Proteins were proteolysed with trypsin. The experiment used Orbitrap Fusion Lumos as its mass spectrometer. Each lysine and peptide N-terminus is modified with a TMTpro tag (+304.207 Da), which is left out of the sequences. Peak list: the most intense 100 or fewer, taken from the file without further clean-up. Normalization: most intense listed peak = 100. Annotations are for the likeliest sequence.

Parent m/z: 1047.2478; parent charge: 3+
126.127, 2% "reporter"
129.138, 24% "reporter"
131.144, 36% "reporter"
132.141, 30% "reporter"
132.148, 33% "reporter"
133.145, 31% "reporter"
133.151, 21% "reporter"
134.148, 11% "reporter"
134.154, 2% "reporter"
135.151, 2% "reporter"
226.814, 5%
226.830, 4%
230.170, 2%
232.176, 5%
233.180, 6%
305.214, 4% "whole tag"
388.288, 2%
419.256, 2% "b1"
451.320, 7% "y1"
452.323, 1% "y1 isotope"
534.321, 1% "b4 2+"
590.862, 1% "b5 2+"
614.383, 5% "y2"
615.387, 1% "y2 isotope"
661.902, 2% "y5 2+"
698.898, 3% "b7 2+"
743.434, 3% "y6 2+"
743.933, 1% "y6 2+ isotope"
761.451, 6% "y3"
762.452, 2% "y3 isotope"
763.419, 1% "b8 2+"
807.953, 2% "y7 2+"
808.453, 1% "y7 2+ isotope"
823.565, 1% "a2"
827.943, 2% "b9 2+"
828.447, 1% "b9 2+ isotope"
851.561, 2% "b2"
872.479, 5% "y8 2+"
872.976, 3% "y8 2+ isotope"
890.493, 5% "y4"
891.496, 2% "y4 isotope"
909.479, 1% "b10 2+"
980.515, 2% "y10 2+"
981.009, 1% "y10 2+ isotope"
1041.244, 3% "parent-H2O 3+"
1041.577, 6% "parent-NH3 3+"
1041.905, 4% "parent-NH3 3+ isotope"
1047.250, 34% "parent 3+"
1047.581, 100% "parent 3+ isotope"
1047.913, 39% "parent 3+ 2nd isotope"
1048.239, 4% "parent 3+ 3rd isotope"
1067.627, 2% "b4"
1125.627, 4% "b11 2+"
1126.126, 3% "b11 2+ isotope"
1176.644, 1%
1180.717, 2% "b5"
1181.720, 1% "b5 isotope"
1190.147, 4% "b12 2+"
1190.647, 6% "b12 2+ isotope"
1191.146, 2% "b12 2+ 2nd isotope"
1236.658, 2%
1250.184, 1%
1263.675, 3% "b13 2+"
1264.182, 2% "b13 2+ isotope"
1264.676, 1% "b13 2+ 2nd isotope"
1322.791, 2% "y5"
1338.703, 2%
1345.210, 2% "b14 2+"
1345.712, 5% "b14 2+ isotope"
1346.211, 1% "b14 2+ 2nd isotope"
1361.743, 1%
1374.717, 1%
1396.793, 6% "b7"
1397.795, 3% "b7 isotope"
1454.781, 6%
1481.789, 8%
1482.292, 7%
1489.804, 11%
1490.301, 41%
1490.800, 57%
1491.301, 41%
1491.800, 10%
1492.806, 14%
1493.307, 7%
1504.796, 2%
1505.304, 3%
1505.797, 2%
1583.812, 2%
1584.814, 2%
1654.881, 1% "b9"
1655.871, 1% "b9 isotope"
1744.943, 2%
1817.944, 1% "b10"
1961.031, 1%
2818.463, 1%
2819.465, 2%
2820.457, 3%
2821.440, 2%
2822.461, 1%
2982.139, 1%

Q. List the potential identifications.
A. NKSEITDEEYKEFYK
Reliability: 0.99

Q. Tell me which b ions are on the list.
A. b1, b2, b4, b5, b7, b8, b9, b10, b11, b12, b13 and b14.